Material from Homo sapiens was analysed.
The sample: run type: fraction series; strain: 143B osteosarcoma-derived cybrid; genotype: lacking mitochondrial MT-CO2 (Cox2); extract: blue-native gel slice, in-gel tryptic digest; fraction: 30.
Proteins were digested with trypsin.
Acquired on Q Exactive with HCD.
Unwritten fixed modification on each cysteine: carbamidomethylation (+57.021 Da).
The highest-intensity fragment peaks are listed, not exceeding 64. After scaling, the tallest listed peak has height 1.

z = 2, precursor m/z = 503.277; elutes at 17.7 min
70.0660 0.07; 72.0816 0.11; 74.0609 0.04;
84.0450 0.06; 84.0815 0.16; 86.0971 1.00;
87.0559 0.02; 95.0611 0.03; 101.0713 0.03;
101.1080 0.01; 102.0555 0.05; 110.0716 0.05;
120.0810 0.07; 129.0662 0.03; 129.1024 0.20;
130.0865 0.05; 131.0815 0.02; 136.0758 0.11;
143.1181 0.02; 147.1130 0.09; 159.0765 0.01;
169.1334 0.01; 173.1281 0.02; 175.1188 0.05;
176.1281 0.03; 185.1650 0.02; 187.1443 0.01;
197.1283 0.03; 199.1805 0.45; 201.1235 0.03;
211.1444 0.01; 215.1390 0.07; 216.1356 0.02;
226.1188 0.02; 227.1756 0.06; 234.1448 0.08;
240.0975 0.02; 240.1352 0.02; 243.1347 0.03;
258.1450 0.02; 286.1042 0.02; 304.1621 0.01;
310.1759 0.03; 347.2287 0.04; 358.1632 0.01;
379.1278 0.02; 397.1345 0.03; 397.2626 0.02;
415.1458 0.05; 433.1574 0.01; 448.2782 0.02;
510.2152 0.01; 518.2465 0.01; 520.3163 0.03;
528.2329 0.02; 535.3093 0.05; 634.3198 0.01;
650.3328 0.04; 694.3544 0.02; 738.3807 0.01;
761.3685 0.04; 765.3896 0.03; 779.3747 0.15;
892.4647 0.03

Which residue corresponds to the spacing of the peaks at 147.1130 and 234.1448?
The peaks are 87.0318 apart, matching serine (S) with residue mass 87.0320.

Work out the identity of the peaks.
86.0971: imm(L/I)
199.1805: a(2)
129.1024: y(1)-H2O
84.0815: imm(K-NH3)
779.3747: y(7)
147.1130: y(1)
234.1448: y(2)
215.1390: int(TL)
227.1756: b(2)
84.0450: imm(E-H2O)
130.0865: y(1)-NH3
102.0555: imm(E)
535.3093: y(5)
761.3685: y(7)-H2O
347.2287: y(3)
74.0609: imm(T)
650.3328: y(6)
197.1283: int(TL-H2O)
201.1235: int(LS)
892.4647: y(8)
243.1347: int(IE)
448.2782: y(4)
216.1356: y(2)-H2O
173.1281: int(LS-CO)
433.1574: int(EDST)
187.1443: int(TL-CO)
101.1080: imm(K)
358.1632: int(IED)

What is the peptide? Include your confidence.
{"LIEDSTLSK": 0.99}

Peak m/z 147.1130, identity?
Peak at m/z 147.1130, assigned y(1): the last residue (K), charge 1+.